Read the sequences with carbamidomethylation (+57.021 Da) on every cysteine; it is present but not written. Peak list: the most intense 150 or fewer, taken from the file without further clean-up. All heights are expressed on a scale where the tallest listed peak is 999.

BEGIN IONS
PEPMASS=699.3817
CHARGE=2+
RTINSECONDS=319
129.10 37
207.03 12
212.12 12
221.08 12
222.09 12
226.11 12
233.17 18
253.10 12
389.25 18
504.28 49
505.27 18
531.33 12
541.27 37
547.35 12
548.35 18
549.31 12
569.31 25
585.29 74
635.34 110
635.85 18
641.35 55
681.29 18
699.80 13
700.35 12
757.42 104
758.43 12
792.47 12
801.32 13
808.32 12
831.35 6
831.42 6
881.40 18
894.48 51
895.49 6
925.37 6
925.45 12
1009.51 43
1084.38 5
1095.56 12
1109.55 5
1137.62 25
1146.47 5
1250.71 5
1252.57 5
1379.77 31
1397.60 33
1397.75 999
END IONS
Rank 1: FLKDHPEVERK
Posterior probability: 0.99
Modifications: none | Molecular formula: C63H100N18O18 | Calculated mass: 1396.7463 Da | Precursor mass error: +1.8 ppm | Intensity explained: 23% | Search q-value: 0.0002 | Neutral mass: 1396.749 Da | Order not fixed by the main ion series: P6-E7, V8-E9, R10-K11
Peak identities:
y1-H2O	129.10
a2	233.17
b3	389.25
b4	504.28
y4	531.33
y9^2	569.31
b5	641.35
y6	757.42
y6 isotope	758.43
y7	894.48
y7 isotope	895.49
y8	1009.51
b9	1095.56
y9	1137.62
y10	1250.71

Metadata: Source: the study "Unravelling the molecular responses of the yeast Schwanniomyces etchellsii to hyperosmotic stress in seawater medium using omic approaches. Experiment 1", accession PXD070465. Sample conditions: organism: Schwanniomyces etchellsii; strain: CECT 11406; material: yeast cells. Cleavage enzyme: trypsin. The instrument in this experiment was TripleTOF 6600+.